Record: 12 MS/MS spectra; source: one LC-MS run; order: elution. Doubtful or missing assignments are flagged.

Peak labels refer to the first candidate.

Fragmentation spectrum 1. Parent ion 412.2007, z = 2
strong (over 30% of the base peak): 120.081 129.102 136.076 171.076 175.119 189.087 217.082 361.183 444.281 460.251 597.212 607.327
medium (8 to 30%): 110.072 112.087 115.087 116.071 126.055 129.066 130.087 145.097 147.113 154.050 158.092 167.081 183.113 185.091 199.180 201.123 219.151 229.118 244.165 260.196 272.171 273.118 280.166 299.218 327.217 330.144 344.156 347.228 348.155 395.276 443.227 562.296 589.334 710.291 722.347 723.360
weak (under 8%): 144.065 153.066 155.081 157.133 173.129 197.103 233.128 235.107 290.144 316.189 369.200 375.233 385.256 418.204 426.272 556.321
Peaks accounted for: 175.119 (y1+); 290.144 (y2+); 361.183 (y3+); 460.251 (y4+); 722.347 (y6+); 217.082 (b2+); 158.092 (y1-NH3+); 273.118 (y2-NH3+); 344.156 (y3-NH3+); 443.227 (y4-NH3+); 189.087 (a2+); 112.087 (immonium R-NH3); 120.081 (immonium F)
Putative peptide: TDFVADR
Confidence: secure
Alternatives: none close
Molecular formula: C35H54N10O13; Share of listed intensity explained: 37%; Bond coverage: 6 of 6; Taxon: Homo sapiens

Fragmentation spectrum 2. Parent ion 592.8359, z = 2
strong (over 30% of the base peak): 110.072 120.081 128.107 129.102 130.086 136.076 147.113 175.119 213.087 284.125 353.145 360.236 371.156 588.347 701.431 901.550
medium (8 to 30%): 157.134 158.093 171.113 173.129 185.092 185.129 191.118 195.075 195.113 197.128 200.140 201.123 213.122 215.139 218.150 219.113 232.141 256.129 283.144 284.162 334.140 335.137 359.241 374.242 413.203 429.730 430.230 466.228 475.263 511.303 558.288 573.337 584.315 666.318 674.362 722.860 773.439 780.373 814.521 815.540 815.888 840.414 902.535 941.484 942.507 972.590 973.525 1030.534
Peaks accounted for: 147.113 (y1+); 360.236 (y3+); 475.263 (y4+); 588.347 (y5+); 701.431 (y6+); 814.521 (y7+); 901.550 (y8+); 972.590 (y9+); 213.087 (b2+); 284.125 (b3+); 371.156 (b4+); 129.102 (y1-H2O+); 130.086 (y1-NH3+); 195.075 (b2-H2O+); 353.145 (b4-H2O+); 466.228 (b5-H2O+); 185.092 (a2+); 256.129 (a3+)
Putative peptide: [+26.0157]-EGASILLDGRK
Confidence: probable
Alternatives: none close
Share of listed intensity explained: 45%; Bond coverage: 8 of 10; Taxon: Homo sapiens

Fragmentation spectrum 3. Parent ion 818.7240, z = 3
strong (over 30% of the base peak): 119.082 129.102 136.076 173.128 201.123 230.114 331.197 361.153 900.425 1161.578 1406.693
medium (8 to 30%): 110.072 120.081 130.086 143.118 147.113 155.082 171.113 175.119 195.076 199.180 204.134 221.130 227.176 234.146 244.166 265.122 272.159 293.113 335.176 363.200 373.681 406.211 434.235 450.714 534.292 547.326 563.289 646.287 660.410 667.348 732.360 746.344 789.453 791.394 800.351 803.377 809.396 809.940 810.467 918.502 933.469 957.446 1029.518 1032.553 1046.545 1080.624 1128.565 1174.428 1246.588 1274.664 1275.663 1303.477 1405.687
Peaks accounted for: 147.113 (y1+); 746.344 (y8+); 373.681 (y8++); 803.377 (y9+); 900.425 (y10+); 450.714 (y10++); 957.446 (y11+); 129.102 (y1-H2O+); 130.086 (y1-NH3+); 201.123 (y2-NH3+); 272.159 (y3-NH3+); 120.081 (b3-H2O++); 646.287 (b6-H2O+); 136.076 (immonium Y)
Putative peptide: GKAEN[+0.9840]YELYSVELGPGPGGDMAAK
Confidence: outside chance
Alternatives: GKAENYELYSVELGPGPGGDMAAK isolated at M+1 (outside chance)
Either deamidation, or the instrument picked a heavier isotope.

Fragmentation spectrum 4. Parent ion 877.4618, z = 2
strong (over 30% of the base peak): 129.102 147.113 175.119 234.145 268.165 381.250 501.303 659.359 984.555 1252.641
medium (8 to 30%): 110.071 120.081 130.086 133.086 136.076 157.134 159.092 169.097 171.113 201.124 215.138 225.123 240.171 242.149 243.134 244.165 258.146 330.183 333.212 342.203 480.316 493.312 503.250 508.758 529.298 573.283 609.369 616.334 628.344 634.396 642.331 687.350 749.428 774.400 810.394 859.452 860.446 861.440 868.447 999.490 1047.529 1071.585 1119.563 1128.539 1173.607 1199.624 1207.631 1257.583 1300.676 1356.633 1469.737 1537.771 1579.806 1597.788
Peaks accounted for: 175.119 (y1+); 503.250 (y4+); 659.359 (y5+); 774.400 (y6+); 508.758 (y8++); 573.283 (y9++); 687.350 (y11++); 268.165 (b2+); 381.250 (b3+); 480.316 (b4+); 609.369 (b5+); 1579.806 (b13+); 642.331 (y5-NH3+); 999.490 (y8-NH3+); 1128.539 (y9-NH3+); 1257.583 (y10-NH3+); 1356.633 (y11-NH3+); 1469.737 (y12-NH3+); 1597.788 (y13-NH3+); 240.171 (a2+); 868.447 (p-H2O++); 215.138 (int EL-CO); 225.123 (int EL-H2O); 242.149 (int QL); 243.134 (int EL); 342.203 (int LVE)
Putative peptide: [+26.0157]-IQLVEEELDRAQER
Confidence: probable
Alternatives: none close
Share of listed intensity explained: 45%; Bond coverage: 9 of 13

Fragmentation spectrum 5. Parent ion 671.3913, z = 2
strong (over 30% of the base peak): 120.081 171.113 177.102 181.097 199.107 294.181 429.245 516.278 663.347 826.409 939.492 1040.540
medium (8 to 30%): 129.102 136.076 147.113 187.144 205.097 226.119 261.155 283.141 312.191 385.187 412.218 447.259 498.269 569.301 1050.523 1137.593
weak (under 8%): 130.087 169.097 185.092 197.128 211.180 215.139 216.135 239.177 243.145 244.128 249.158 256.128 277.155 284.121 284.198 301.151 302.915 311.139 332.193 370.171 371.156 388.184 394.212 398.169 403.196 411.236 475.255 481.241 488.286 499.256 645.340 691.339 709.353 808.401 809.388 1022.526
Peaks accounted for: -
Putative peptide: not identified

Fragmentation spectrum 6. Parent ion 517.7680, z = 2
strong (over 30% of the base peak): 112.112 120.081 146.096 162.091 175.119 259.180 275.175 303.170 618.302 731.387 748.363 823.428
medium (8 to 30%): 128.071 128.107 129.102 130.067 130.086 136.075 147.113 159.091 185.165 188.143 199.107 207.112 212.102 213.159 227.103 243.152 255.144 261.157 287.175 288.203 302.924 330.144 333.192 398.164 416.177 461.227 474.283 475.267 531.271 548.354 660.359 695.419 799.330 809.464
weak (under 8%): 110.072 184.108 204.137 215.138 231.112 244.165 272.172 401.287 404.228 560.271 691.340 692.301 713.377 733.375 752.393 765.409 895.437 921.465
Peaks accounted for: 147.113 (y1+); 333.192 (y2+); 404.228 (y3+); 475.267 (y4+); 691.340 (y6+); 748.363 (y7+); 895.437 (y8+); 287.175 (b2+); 560.271 (b5+); 129.102 (y1-H2O+); 130.086 (y1-NH3+); 112.112 (a1+); 259.180 (a2+); 120.081 (immonium F); 159.091 (immonium W)
Putative peptide: [+26.0157]-IFGSEAAWK
Confidence: favoured
Alternatives: none close

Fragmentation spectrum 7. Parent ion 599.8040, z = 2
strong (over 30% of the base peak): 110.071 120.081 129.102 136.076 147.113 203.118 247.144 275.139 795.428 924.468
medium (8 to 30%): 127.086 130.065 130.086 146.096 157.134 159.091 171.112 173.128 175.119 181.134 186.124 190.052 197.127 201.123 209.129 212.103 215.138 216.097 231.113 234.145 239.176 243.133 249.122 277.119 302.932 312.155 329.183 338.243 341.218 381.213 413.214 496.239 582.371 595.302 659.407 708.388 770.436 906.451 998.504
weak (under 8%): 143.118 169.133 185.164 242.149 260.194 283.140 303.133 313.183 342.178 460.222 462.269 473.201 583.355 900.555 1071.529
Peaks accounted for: 147.113 (y1+); 234.145 (y2+); 381.213 (y3+); 496.239 (y4+); 595.302 (y5+); 708.388 (y6+); 795.428 (y7+); 924.468 (y8+); 1071.529 (y9+); 275.139 (b2+); 129.102 (y1-H2O+); 130.086 (y1-NH3+); 906.451 (y8-H2O+); 473.201 (b4-H2O+); 247.144 (a2+); 173.128 (int SL-CO); 201.123 (int SL); 249.122 (int FE-CO); 277.119 (int FE); 120.081 (immonium F)
Putative peptide: [+26.0157]-TFESLVDFSK
Confidence: favoured
Alternatives: none close

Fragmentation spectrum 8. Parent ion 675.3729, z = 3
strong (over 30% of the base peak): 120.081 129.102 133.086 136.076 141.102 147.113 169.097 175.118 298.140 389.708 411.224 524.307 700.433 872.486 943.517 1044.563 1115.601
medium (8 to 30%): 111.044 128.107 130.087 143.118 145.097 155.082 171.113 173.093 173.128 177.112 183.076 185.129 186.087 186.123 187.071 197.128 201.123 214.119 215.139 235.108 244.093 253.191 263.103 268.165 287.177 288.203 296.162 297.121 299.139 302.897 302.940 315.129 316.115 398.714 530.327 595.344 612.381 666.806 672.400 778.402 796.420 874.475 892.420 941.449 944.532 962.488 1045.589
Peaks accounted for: 175.118 (y1+); 288.203 (y2+); 530.327 (y4+); 700.433 (y6+); 872.486 (y8+); 943.517 (y9+); 1044.563 (y10+); 1115.601 (y11+); 169.097 (b2+); 298.140 (b3+); 411.224 (b4+); 524.307 (b5+); 595.344 (b6+); 796.420 (b8+); 778.402 (b8-H2O+); 141.102 (a2+); 244.093 (int AGD)
Putative peptide: [+26.0157]-AAELIANSLATAGDGLIELR
Confidence: probable
Alternatives: none close
Share of listed intensity explained: 39%; Bond coverage: 14 of 19; Taxon: Homo sapiens

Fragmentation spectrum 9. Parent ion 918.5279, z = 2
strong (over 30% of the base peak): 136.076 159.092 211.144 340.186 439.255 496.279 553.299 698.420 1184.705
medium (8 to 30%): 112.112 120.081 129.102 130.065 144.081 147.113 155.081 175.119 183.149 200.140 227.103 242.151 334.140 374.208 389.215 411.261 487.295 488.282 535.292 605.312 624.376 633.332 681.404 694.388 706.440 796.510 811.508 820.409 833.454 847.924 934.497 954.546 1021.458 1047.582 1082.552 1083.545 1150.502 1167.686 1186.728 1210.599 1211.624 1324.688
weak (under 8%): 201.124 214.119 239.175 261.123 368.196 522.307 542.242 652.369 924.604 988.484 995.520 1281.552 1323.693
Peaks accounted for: 147.113 (y1+); 389.215 (y3+); 488.282 (y4+); 698.420 (y6+); 811.508 (y7+); 1184.705 (y10+); 211.144 (b2+); 340.186 (b3+); 439.255 (b4+); 496.279 (b5+); 553.299 (b6+); 652.369 (b7+); 129.102 (y1-H2O+); 1167.686 (y10-NH3+); 535.292 (b6-H2O+); 112.112 (a1+); 183.149 (a2+); 411.261 (a4+); 624.376 (a7+); 214.119 (int VN); 261.123 (int PY); 374.208 (int PYL); 487.295 (int PYLL); 136.076 (immonium Y)
Putative peptide: [+26.0157]-IAEVGGVPYLLPLVNQK
Confidence: probable
Alternatives: none close
Share of listed intensity explained: 61%; Bond coverage: 11 of 16; Taxon: Homo sapiens

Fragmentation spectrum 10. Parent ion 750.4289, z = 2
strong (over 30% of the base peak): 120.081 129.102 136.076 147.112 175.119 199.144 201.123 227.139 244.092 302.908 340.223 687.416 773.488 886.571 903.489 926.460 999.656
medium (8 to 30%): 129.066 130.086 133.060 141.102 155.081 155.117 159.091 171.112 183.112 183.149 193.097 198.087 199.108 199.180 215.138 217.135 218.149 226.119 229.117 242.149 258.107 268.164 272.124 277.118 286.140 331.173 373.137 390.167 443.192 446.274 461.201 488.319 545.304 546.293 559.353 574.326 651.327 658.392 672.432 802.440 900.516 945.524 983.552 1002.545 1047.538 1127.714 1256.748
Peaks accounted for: 175.119 (y1+); 488.319 (y4+); 559.353 (y5+); 773.488 (y7+); 886.571 (y8+); 999.656 (y9+); 1127.714 (y10+); 1256.748 (y11+); 244.092 (b2+); 373.137 (b3+)
Putative peptide: N[+0.9840]QEQLLTLASILR
Confidence: favoured
Alternatives: NQ[+0.9840]EQLLTLASILR (outside chance)
Too few site-determining ions to place the modification firmly.
Taxon: Homo sapiens

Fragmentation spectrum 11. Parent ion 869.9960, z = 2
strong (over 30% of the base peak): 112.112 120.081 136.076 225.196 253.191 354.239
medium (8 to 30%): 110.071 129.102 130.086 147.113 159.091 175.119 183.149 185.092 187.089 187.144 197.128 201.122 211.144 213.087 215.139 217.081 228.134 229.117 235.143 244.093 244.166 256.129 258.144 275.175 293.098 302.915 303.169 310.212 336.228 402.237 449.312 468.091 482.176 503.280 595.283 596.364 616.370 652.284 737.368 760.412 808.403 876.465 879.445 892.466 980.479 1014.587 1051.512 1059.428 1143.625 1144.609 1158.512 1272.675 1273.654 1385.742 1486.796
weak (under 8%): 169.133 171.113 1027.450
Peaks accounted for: 147.113 (y1+); 244.166 (y2+); 402.237 (y4+); 503.280 (y5+); 616.370 (y6+); 1014.587 (y10+); 1143.625 (y11+); 1272.675 (y12+); 1385.742 (y13+); 1486.796 (y14+); 253.191 (b2+); 354.239 (b3+); 596.364 (b5+); 129.102 (y1-H2O+); 130.086 (y1-NH3+); 336.228 (b3-H2O+); 449.312 (b4-H2O+); 879.445 (b8-H2O+); 112.112 (a1+); 225.196 (a2+); 187.144 (int IT-CO); 197.128 (int IT-H2O); 201.122 (int DI-CO); 215.139 (int IT); 229.117 (int DI); 256.129 (int GTP)
Putative peptide: [+26.0157]-IITLEEGDIILTGTPK
Confidence: favoured
Alternatives: none close

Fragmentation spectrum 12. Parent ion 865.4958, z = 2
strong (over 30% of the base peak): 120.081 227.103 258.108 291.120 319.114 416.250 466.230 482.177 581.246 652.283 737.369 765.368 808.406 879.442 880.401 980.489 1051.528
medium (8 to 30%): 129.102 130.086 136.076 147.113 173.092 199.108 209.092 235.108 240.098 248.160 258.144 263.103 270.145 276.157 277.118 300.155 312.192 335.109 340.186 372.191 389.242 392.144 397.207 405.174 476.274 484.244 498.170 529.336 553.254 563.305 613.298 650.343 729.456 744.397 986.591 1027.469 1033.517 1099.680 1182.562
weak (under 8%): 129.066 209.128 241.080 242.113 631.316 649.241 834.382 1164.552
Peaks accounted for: 147.113 (y1+); 248.160 (y2+); 416.250 (y4+); 529.336 (y5+); 729.456 (y7+); 986.591 (y10+); 1099.680 (y11+); 227.103 (b2+); 340.186 (b3+); 397.207 (b4+); 484.244 (b5+); 631.316 (b6+); 744.397 (b7+); 129.102 (y1-H2O+); 130.086 (y1-NH3+); 209.092 (b2-H2O+); 466.230 (b5-H2O+); 613.298 (b6-H2O+); 199.108 (a2+); 312.192 (a3+); 258.144 (int IGS); 270.145 (int PAT); 120.081 (immonium F)
Putative peptide: [+27.9949]-TPIGSFLGSLSLLPATK
Confidence: probable
Alternatives: none close
Molecular formula: C80H132N18O24; Share of listed intensity explained: 34%; Bond coverage: 11 of 16; Taxon: Homo sapiens

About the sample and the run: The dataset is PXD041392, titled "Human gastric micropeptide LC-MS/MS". Sample source (organism): Homo sapiens. The sample: extract: 3-10 kDa ultrafiltration fraction. Proteins were cut into peptides with trypsin. Instrument used: Orbitrap Fusion Lumos. Fragmentation used: HCD.